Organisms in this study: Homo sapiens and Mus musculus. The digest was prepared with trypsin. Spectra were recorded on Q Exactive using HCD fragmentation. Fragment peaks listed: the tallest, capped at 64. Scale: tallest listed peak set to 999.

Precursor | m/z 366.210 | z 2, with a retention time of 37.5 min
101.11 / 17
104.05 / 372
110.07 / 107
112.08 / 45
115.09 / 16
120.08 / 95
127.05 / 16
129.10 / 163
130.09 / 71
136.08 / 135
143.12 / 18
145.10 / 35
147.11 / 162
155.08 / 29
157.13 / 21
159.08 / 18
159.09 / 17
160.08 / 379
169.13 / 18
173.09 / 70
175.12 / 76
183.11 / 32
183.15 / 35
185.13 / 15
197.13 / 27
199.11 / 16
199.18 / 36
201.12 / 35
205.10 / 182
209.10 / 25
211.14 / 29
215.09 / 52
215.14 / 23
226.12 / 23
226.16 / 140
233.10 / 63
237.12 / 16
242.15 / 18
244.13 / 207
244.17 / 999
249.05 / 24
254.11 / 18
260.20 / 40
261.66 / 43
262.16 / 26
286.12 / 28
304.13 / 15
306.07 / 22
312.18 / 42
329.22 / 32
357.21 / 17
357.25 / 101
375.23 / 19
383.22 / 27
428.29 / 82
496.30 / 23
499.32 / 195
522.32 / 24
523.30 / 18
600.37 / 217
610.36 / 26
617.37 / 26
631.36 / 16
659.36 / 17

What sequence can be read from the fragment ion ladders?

The precursor at m/z 366.210 with charge 2+ has a neutral mass of 730.405 Da.

Series: y; read from: C-terminus; start: water plus a proton (19.018):
y1 147.11: +128.09 = K
y2 244.17: +97.06 = P
y3 357.25: +113.08 = L/I
y4 428.29: +71.04 = A
y5 499.32: +71.03 = A
y6 600.37: +101.05 = T
Last y -> MH+ (whole peptide): 131.04 = M

Series: b; read from: N-terminus; start: a proton (1.007):
b2 233.10: +232.09 = possibly M + T
b3 304.13: +71.03 = A

With a calculated mass of 730.405 Da, MTAALPK is the matched peptide. The masses do not tell L from I, so that choice is not read from the ladders.

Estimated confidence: 0.99
Identified fragments: 147.11 = y1 | 244.17 = y2 | 357.25 = y3 | 428.29 = y4 | 499.32 = y5 | 600.37 = y6 | 233.10 = b2 | 304.13 = b3 | 129.10 = y1-H2O | 130.09 = y1-NH3 | 226.16 = y2-H2O | 215.09 = b2-H2O | 286.12 = b3-H2O | 205.10 = a2 | 145.10 = int. TA-CO | 155.08 = int. TA-H2O | 157.13 = int. AL-CO | 173.09 = int. TA | 183.15 = int. LP-CO | 185.13 = int. AL | 211.14 = int. LP | 226.12 = int. TAA-H2O | 244.13 = int. TAA | 357.21 = int. TAAL | 101.11 = immonium K | 104.05 = immonium M